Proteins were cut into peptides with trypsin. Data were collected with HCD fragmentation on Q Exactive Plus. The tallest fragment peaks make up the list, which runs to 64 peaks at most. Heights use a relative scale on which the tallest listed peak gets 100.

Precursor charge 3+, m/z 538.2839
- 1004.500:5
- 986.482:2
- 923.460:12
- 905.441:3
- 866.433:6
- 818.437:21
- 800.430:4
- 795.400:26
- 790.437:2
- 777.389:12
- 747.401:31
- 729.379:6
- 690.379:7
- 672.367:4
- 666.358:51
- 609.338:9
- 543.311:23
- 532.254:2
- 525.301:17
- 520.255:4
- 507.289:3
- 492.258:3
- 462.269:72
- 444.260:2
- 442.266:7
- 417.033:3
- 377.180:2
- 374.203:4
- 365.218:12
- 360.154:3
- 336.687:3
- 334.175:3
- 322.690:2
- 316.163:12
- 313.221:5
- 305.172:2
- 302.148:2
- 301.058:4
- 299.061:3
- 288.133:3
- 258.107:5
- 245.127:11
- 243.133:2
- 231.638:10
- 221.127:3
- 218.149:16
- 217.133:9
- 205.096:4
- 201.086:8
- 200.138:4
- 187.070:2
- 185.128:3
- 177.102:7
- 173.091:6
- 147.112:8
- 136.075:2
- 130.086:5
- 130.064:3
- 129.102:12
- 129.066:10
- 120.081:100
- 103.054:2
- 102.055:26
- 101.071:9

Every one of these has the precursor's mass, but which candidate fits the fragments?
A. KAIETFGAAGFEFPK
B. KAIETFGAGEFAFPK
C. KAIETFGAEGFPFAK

Choose C, KAIETFGAEGFPFAK. Ion matches (b and y): 13 for A, 17 for B and 20 for C.

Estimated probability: 99%
Fragment ions:
101.071  int. GA-CO
102.055  E immonium
120.081  F immonium
129.066  int. GA
129.102  y_1-H2O
130.086  y_1-NH3
147.112  y_1
173.091  int. AE-CO
177.102  int. FG-CO
185.128  int. AI
187.070  int. EG
200.138  b_2
201.086  int. AE
205.096  int. FG
217.133  int. FP-CO
218.149  y_2
231.638  y_4++
243.133  int. IE
245.127  int. FP
258.107  int. GAE
302.148  int. GFP
305.172  y_5++
313.221  b_3
316.163  int. PFA
336.687  b_6-H2O++
365.218  y_3
374.203  b_7++
377.180  int. TFGA
442.266  b_4
444.260  y_4-H2O
462.269  y_4
525.301  b_5-H2O
543.311  b_5
609.338  y_5
666.358  y_6
672.367  b_6-H2O
690.379  b_6
747.401  b_7
777.389  y_7-H2O
790.437  a_8
795.400  y_7
800.430  b_8-H2O
818.437  b_8
866.433  y_8
905.441  y_9-H2O
923.460  y_9
986.482  b_10-H2O
1004.500  b_10